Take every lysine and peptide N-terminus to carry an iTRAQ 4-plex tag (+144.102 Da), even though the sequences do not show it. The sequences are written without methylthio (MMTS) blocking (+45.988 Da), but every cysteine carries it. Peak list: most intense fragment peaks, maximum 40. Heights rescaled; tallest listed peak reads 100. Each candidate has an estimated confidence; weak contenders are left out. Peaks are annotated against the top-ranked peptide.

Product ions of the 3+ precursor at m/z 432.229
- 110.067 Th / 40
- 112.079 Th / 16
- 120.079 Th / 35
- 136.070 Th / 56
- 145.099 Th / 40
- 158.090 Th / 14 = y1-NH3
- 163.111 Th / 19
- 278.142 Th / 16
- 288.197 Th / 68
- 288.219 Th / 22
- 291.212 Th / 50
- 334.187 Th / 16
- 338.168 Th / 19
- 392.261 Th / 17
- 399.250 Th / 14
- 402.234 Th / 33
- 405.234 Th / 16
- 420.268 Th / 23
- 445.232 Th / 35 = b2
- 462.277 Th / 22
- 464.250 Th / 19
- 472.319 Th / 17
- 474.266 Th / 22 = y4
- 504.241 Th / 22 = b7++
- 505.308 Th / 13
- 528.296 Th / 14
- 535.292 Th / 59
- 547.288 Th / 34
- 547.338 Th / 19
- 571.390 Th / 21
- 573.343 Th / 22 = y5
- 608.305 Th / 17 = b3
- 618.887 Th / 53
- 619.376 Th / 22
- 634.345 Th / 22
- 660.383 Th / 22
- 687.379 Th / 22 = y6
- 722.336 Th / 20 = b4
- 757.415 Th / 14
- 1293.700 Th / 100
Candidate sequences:
1) YHYNVADLR | probable, 90%
2) YHYNVADIR | unlikely, 5%
These differ only by I and L, which have the same mass.
Modified residues: only the fixed ones | Monoisotopic mass: 1293.6588 Da | Bonds covered: 5 of 8 | Order not shown by the fragments: Y1-H2, A6-D7, L8-R9

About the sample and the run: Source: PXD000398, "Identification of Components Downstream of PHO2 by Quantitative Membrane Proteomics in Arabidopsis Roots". The sample derives from Arabidopsis thaliana. Experimental condition: material: root; fraction: SCX fraction 48. Protein digestion was performed with trypsin. Analysis was carried out on TripleTOF 5600.